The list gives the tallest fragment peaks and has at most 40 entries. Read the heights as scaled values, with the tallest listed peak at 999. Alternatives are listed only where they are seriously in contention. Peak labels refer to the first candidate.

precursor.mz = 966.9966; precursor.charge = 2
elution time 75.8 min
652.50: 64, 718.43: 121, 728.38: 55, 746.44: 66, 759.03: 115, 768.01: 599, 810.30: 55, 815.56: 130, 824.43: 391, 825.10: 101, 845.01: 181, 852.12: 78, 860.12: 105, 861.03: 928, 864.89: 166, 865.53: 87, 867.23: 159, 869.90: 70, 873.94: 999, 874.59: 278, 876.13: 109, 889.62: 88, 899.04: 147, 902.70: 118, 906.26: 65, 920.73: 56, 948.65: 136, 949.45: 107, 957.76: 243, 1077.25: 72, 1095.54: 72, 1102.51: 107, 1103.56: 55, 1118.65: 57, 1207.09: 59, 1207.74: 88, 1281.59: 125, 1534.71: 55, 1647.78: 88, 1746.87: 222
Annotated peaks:
m/z 1281.59: y13
m/z 861.03: y18^2+
m/z 652.50: b7
m/z 746.44: b15^2+
m/z 1647.78: b17
m/z 824.43: b17^2+
m/z 1746.87: b18
m/z 873.94: b18^2+
m/z 852.12: y18-H2O^2+
m/z 957.76: precursor-H2O^2+
First choice: LVPGTALPHEGSMNSGVVPA [0.90]
PTMs: none | Share of listed intensity explained: 47% | Bond coverage: 5 of 19 | Protein's organism: Homo sapiens | Precursor neutral mass: 1931.979 Da | Order not fixed by the main ion series: L1-V2, P3-L7, P8-S15, G16-V17, P19-A20

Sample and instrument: The sample derives from Homo sapiens. Recorded for this sample: method: Orbitrap Fusion Lumos, chymotrypsin digest, CID. Digested with chymotrypsin. For these spectra the fragmentation method was CID. Fragment masses are of low resolution, good to about 0.5 m/z.